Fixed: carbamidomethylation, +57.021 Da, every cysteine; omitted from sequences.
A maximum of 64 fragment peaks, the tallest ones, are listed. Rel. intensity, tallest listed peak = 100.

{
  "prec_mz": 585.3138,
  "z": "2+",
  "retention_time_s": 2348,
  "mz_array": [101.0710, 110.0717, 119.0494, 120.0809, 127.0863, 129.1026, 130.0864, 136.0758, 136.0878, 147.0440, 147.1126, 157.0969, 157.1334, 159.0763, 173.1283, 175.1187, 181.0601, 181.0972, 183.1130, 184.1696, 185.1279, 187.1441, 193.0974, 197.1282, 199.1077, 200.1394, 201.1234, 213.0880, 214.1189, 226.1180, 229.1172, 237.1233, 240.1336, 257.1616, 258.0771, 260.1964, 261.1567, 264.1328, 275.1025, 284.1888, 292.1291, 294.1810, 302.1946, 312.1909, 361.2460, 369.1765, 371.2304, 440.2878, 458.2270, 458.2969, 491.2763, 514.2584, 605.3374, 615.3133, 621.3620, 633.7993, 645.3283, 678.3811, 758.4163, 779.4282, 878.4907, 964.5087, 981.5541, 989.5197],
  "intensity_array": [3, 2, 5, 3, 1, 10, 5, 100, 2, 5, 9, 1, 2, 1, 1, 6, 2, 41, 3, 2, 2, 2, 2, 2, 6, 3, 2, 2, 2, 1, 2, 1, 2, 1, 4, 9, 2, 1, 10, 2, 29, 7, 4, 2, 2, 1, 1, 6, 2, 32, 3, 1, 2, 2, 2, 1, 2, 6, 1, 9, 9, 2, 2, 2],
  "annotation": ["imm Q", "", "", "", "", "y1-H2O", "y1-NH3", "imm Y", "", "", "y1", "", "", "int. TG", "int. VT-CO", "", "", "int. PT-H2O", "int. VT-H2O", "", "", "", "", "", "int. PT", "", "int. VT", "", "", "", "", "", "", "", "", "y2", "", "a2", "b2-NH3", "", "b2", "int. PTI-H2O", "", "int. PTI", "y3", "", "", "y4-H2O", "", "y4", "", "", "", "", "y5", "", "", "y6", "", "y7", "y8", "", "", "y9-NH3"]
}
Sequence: YQVTGYPTIK
Reliability: almost certain
Modifications: none | Formula: C55H84N12O16 | Precursor mass error: +0.2 ppm | Intensity explained: 78% | Bonds covered: 8 of 9 | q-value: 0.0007 | Protein match: protein disulfide-isomerase (PTTT1_LOCUS52572, A0A8J9SIK0) | Precursor neutral mass: 1168.613 Da

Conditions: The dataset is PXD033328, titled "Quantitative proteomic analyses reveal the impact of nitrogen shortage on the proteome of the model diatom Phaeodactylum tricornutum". The sample under study is from Phaeodactylum tricornutum. Sample conditions: strain: Pt1 CCMP2561; material: cells; time: 7 days. The enzyme used for digestion was trypsin. Spectra were recorded on Q Exactive HF using HCD fragmentation.